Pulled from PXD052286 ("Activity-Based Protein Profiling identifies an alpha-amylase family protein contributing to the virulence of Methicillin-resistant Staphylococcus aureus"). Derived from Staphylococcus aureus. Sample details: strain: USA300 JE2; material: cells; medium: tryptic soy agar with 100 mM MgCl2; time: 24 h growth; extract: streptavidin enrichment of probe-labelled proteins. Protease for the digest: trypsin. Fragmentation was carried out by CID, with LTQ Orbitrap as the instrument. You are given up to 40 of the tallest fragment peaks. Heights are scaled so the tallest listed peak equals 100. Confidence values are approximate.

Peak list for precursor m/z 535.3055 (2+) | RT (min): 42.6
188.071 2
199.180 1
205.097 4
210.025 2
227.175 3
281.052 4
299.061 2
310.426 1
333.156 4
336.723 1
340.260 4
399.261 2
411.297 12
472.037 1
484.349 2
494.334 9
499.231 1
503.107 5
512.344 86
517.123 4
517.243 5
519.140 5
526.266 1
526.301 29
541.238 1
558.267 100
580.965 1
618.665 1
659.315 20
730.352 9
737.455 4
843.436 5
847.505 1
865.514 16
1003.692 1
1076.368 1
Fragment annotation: 558.267 y4; 512.344 b5; 526.301 precursor-18(2+); 659.315 y5; 865.514 b8; 411.297 b4; 494.334 b5-18; 730.352 y6; 843.436 y7; 205.097 y1; 737.455 b7; 340.260 b3; 333.156 y2; 227.175 b2; 399.261 internal-IIAT; 484.349 a5; 847.505 b8-18; 541.238 y4-17; 199.180 a2
Candidates:
- IIIATPQQW, 0.99
Modified residues: none
Elemental formula: C51H80N12O13
Share of listed intensity explained: 89%
Bonds covered: 6 of 8
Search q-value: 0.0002
Protein: Ribitol-5-phosphate cytidylyltransferase 1 (tarI1, Q99WW8)
Protein's organism: Staphylococcus aureus
Residues whose order the peaks leave open: P6-Q7